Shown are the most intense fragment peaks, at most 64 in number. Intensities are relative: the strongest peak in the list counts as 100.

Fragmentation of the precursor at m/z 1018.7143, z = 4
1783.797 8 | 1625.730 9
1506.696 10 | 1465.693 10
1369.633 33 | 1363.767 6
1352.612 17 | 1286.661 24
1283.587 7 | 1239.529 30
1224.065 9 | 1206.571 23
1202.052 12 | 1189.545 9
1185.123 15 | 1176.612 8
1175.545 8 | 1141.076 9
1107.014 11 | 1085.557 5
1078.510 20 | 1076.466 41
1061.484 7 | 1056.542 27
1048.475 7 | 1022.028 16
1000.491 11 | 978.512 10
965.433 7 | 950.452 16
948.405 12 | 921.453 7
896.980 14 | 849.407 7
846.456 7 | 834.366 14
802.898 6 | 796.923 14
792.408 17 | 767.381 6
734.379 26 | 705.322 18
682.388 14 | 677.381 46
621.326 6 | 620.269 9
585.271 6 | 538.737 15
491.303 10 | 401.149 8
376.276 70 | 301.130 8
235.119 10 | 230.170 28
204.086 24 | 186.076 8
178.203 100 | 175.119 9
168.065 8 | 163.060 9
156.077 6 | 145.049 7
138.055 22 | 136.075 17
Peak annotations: 175.12 (y1 +R), 734.38 (y7), 849.41 (y8 +D), 950.45 (y9 +T), 1078.51 (y10 +Q), 1206.57 (y11 +Q), 1369.63 (y12 +Y), 1506.70 (y13 +H), 1783.80 (y15 +NY), 1107.01 (y20^2), 1175.55 (y21^2 +H), 1224.07 (y22^2 +P), 705.32 (b3 +(+229.16)-C(+57.02)WE), 834.37 (b4 +E), 948.41 (b5 +N), 1076.47 (b6 +Q), 1239.53 (b7 +Y), 1352.61 (b8 +L), 1465.69 (b9 +L), 1625.73 (b10 +C(+57.02)), 1202.05 (b18^2), 1283.59 (b19^2 +Y), 1061.48 (y10-NH3), 1189.55 (y11-NH3), 965.43 (b13-NH3^2), 1048.48 (a6), 136.08 (immonium Y), 230.17 (cleaved tag)
ID: (+229.16)-C(+57.02)WEENQYLLC(+57.02)PHSATAVNYHYQQTDSGQSSIR
Chance of being right: 90%
Precursor error: -4.8 ppm
Matched intensity: 42%
Bond coverage: 20 of 31
Species: Mus musculus
Residues whose order the peaks leave open: C1-E3, S13-V17, S26-I31

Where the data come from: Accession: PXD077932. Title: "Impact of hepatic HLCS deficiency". Species sampled: Mus musculus. The sample: run type: fraction series; material: liver; genotype: Hlcs floxed; time: 24 h fasted; tmt mix: eGFP-injected control and iCre-injected Hlcs liver knockout; fraction: 1. Protein digestion was performed with trypsin. Instrument: Orbitrap Fusion Lumos (fragmentation by HCD).